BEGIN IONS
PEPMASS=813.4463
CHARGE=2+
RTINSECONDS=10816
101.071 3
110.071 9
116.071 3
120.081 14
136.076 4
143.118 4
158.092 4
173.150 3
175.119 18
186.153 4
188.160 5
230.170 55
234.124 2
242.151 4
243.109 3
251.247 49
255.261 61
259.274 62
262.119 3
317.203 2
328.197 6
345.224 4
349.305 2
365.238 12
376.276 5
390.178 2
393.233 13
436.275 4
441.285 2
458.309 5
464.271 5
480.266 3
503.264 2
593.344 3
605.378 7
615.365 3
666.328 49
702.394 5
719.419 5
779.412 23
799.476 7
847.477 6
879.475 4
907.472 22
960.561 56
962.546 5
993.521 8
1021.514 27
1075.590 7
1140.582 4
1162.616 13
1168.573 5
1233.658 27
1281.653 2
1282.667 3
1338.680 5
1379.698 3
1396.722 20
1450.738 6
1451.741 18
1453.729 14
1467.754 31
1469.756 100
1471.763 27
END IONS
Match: (+229.16)-YASDLQNFLGIR
Posterior probability: 0.99
Monoisotopic mass: 1624.8776 Da
Backbone bonds with an ion: 11 of 11
Measured neutral mass: 1624.878 Da
Order not shown by the fragments: none
Fragment annotation: immonium Q at 101.071; immonium F at 120.081; immonium Y at 136.076; y1-NH3 at 158.092; y1 at 175.119; whole tag at 230.170; y3-NH3 at 328.197; y3 at 345.224; a1 at 365.238; internal QNF at 390.178; b1 at 393.233; a2 at 436.275; y4-NH3 at 441.285; y4 at 458.309; b2 at 464.271; internal LQNF at 503.264; y5 at 605.378; b4 at 666.328; y6-NH3 at 702.394; y6 at 719.419; b5 at 779.412; y7 at 847.477; a6 at 879.475; b6 at 907.472; y8 at 960.561; a7 at 993.521; b7 at 1021.514; y9 at 1075.590; a8 at 1140.582; y10 at 1162.616; b8 at 1168.573; y11 at 1233.658; b10 at 1338.680

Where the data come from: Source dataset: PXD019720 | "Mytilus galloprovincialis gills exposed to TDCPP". The sample originates from Mytilus galloprovincialis. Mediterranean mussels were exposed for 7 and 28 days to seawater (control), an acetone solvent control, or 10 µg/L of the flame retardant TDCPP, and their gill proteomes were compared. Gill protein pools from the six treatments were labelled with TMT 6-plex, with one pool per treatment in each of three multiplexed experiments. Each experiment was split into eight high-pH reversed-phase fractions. Recorded for this sample: run type: fraction series; material: gills; mixed conditions: control, solvent control (acetone) and TDCPP 10 µg/L at 7 and 28 days; extract: high pH reversed-phase peptide fraction; fraction: fraction 7. Digestion of the proteins employed trypsin. These spectra were measured on LTQ Orbitrap Elite.